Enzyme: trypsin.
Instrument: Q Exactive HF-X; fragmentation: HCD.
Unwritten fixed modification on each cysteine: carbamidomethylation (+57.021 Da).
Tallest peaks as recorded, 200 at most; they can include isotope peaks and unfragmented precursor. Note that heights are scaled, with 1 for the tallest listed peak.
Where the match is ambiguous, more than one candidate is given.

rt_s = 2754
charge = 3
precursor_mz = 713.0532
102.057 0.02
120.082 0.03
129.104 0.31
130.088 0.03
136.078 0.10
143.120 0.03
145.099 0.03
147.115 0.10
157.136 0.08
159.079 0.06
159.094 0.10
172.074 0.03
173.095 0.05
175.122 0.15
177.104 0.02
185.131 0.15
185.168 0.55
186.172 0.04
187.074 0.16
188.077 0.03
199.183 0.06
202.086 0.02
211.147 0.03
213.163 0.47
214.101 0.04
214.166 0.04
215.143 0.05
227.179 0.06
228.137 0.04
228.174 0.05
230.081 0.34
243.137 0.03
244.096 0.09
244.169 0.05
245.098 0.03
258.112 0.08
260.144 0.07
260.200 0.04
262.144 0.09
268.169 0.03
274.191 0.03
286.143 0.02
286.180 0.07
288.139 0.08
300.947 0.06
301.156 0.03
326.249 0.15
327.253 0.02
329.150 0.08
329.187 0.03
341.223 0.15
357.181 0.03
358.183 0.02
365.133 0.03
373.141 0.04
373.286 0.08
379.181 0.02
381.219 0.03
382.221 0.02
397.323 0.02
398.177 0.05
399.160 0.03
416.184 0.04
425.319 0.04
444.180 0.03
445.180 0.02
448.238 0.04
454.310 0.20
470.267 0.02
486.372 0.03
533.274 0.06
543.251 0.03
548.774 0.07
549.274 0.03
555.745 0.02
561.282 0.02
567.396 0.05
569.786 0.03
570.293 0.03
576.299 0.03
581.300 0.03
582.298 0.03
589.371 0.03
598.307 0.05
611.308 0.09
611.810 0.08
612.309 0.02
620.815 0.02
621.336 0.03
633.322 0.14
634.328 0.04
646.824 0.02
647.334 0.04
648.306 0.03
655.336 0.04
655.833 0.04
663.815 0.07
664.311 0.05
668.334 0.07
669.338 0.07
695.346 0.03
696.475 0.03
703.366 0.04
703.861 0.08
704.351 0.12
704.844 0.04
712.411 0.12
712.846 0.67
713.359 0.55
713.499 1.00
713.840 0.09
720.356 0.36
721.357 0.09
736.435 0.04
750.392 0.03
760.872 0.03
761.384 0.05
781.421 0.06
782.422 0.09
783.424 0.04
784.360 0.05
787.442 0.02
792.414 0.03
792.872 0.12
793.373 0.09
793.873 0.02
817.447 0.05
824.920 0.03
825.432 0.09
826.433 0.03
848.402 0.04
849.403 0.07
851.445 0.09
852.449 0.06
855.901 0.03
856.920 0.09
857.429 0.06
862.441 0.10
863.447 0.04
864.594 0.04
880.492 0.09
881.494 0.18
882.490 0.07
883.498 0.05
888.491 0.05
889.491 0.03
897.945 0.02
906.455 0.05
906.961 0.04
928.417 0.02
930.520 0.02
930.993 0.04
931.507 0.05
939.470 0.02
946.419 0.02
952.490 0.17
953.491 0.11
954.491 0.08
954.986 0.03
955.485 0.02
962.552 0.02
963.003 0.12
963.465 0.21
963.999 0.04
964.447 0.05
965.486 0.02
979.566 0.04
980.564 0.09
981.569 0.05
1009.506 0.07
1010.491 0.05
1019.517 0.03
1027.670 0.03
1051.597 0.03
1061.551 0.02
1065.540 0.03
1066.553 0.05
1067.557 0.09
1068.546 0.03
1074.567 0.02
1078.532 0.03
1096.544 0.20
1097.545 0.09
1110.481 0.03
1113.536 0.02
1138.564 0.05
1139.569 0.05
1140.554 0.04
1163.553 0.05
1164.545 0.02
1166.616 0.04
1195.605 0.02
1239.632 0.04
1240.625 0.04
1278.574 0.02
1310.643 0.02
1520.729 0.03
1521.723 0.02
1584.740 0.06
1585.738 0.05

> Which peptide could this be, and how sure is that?
VLLVKPLTYM[Oxidation]NESGQCIR
Match confidence: 0.99

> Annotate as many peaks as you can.
* 102.057 = imm. E
* 136.078 = imm. Y
* 175.122 = y1
* 185.168 = a2
* 186.172 = a2 13C
* 213.163 = b2
* 214.166 = b2 13C
* 326.249 = b3
* 327.253 = b3 13C
* 397.323 = a4
* 425.319 = b4
* 448.238 = y3
* 555.745 = y9²⁺
* 576.299 = y4
* 633.322 = y5
* 634.328 = y5 13C
* 720.356 = y6
* 721.357 = y6 13C
* 760.872 = y13-CH4SO²⁺
* 781.421 = b14²⁺
* 784.360 = y13-NH3²⁺
* 792.872 = y13²⁺
* 793.373 = y13²⁺ 13C
* 793.873 = y13²⁺ 13C2
* 824.920 = y14-CH4SO²⁺
* 848.402 = y14-NH3²⁺
* 849.403 = y7
* 856.920 = y14²⁺
* 857.429 = y14²⁺ 13C
* 864.594 = b8
* 897.945 = y15-NH3²⁺
* 906.455 = y15²⁺
* 906.961 = y15²⁺ 13C
* 930.993 = y16-CH4SO²⁺
* 946.419 = y8-NH3
* 963.003 = y16²⁺
* 1027.670 = b9
* 1110.481 = y9
* 1520.729 = y13-CH4SO
* 1521.723 = y13-CH4SO 13C
* 1584.740 = y13
* 1585.738 = y13 13C
Probably mixed in: GEADAVVLSAEYAK [z=2] - y1 147.115, b2 187.074, b3 258.112, b4 373.141, y3 381.219, b5 444.180, b6 543.251, y5 581.300, y6 668.334, y8 880.492, y9 979.566